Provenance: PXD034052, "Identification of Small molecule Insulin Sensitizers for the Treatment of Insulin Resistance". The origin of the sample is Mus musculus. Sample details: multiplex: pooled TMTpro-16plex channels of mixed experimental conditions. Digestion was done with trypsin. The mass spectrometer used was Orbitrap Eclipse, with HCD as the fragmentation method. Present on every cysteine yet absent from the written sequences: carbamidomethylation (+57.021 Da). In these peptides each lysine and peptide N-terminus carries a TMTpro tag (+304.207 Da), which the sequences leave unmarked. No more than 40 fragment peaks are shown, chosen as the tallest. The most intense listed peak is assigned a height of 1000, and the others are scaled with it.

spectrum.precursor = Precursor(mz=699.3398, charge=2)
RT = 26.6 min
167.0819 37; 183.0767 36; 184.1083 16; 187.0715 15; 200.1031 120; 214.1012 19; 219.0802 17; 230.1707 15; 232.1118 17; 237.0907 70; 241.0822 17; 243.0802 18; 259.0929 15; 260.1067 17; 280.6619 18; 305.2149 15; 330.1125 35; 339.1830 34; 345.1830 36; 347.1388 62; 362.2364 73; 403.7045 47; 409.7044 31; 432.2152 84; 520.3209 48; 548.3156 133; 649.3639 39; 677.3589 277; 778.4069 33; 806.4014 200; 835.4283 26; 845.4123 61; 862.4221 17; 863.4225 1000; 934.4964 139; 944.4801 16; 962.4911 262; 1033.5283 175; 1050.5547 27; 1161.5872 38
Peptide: GWEEGVAQMS
Certainty: 0.99
PTMs: only the fixed ones; Formula: C54[13C]7H93N13[15N]2O20S; Backbone bonds with an ion: 8 of 9; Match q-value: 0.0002; Protein's organism: Mus musculus; Cleavage: one end was not made by the enzyme
Annotation: y2 at 237.0907; b1 at 362.2364; b2 at 548.3156; b3 at 677.3589; b4 at 806.4014; b5 at 863.4225; b6 at 962.4911; b7 at 1033.5283; b8 at 1161.5872; y2-H2O at 219.0802; y3-H2O at 347.1388; b5-H2O at 845.4123; b6-H2O at 944.4801; a2 at 520.3209; a3 at 649.3639; a4 at 778.4069; a5 at 835.4283; a6 at 934.4964; EG internal at 187.0715; AQ internal at 200.1031; QM-CO internal at 232.1118; EE-H2O internal at 241.0822; EE internal at 259.0929; QM internal at 260.1067; whole tag at 305.2149